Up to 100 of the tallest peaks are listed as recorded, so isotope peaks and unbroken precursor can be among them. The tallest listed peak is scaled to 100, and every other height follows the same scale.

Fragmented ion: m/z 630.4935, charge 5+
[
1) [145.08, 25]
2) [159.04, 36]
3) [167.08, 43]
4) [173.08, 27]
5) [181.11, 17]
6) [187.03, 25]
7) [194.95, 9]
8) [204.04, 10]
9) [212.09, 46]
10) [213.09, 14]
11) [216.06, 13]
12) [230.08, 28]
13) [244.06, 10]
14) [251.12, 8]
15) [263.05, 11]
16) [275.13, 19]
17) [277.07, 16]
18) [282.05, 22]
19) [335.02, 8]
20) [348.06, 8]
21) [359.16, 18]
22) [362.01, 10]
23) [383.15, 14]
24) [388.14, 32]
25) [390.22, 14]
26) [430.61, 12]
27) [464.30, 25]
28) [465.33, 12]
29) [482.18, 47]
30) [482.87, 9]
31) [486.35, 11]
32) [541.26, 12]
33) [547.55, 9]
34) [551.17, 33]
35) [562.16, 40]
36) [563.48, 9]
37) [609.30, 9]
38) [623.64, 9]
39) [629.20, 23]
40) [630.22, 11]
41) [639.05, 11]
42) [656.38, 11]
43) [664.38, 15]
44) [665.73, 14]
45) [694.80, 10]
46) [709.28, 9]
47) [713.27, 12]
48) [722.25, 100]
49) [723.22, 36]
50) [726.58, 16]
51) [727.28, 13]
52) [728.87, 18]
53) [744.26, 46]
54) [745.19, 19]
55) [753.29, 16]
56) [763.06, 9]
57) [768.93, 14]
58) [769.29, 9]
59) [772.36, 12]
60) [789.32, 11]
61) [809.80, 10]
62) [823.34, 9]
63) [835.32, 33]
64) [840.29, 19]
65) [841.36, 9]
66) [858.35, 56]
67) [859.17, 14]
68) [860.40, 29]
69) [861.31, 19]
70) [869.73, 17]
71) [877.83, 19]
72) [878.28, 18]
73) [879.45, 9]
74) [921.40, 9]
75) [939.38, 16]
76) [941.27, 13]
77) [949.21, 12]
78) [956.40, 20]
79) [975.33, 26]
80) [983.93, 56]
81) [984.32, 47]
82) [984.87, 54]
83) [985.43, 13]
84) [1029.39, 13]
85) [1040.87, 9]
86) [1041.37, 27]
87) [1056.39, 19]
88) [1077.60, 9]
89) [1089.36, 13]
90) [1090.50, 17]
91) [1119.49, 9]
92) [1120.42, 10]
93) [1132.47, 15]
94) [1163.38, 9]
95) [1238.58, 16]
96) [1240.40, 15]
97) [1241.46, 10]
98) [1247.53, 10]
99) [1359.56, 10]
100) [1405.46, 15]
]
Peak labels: 167.08 is a1, 194.95 is b1, 282.05 is b2, 383.15 is b3, 390.22 is y3, 482.18 is b4, 486.35 is b8++, 562.16 is y5, 722.25 is y6, 723.22 is y6 13C, 744.26 is b6, 745.19 is b6 13C, 835.32 is y7, 840.29 is b7-H2O, 841.36 is b7-H2O 13C, 858.35 is b7, 859.17 is b7 13C, 877.83 is y14++, 983.93 is y16++, 1041.37 is y17++, 1089.36 is y18++, 1240.40 is y10, 1241.46 is y10 13C
Matches:
#1 [Carbamidomethyl]-HSTVFDNLPNPDDRKDYELLC[Carbamidomethyl]GDNTR: 70%
#2 H[Carbamidomethyl]STVFDNLPNPDDRKDYELLC[Carbamidomethyl]GDNTR: 15%
The fragments leave the site open.
Measured neutral mass: 3147.431 Da

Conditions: Protease for the digest: trypsin. The method of fragmentation was HCD. Fragment m/z values are accurate only to about 0.5.